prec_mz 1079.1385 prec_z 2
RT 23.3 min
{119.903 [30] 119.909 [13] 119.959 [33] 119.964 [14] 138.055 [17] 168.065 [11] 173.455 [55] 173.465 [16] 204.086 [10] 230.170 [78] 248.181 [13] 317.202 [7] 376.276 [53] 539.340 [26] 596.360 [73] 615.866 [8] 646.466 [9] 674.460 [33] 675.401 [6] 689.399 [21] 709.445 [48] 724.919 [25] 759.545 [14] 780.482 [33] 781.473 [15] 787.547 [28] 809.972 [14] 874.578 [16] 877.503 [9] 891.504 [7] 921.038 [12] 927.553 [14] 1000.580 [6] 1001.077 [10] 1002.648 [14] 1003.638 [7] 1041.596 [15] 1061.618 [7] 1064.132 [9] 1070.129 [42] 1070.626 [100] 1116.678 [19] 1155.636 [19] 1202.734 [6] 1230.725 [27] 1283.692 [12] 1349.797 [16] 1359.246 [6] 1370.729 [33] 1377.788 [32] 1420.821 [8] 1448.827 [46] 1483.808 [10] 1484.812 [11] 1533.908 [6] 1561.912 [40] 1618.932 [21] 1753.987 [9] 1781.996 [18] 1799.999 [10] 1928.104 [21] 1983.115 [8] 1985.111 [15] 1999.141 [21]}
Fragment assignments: 376.276 y1 +K(tmt); 539.340 y2 +Y; 596.360 y3 +G; 709.445 y4 +L; 780.482 y5 +A; 927.553 y6 +F; 1041.596 y7 +N; 1155.636 y8 +N; 1283.692 y9 +Q; 1370.729 y10 +S; 1483.808 y11 +L; 921.038 y12^2+ +K(tmt); 317.202 b1 +(tmt)-S; 674.460 b2 +K(tmt); 787.547 b3 +L; 874.578 b4 +S; 1116.678 b6 +QN; 1230.725 b7 +N; 615.866 b7^2+; 1377.788 b8 +F; 689.399 b8^2+; 1448.827 b9 +A; 724.919 b9^2+; 1561.912 b10 +L; 1618.932 b11 +G; 809.972 b11^2+; 1781.996 b12 +Y; 891.504 b12^2+; 646.466 a2; 759.545 a3; 1202.734 a7; 1349.797 a8; 1533.908 a10; 1070.129 p-H2O^2+; 1070.626 p-NH3^2+; 230.170 intact tag; 1484.812 y11 13C
Top hit: (tmt)-SK(tmt)LSQNNFALGYK(tmt) - very strong
PTMs: a TMT 6/10/11-plex tag on the N-terminus, a TMT 6/10/11-plex tag on K2 and a TMT 6/10/11-plex tag on K13; Calculated mass: 2156.2562 Da; Mass error: +2.9 ppm; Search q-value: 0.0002; From protein: Non-selective voltage-gated ion channel VDAC3 (VDAC3, Q9Y277); Taxon: Homo sapiens

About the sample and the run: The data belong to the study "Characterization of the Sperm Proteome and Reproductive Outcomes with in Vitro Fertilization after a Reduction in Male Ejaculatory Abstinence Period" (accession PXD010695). The material is from Homo sapiens. Experimental condition: material: sperm from semen; clinical group: normal. Proteolysis was carried out with trypsin. Spectra from Orbitrap Fusion, fragmentation method HCD.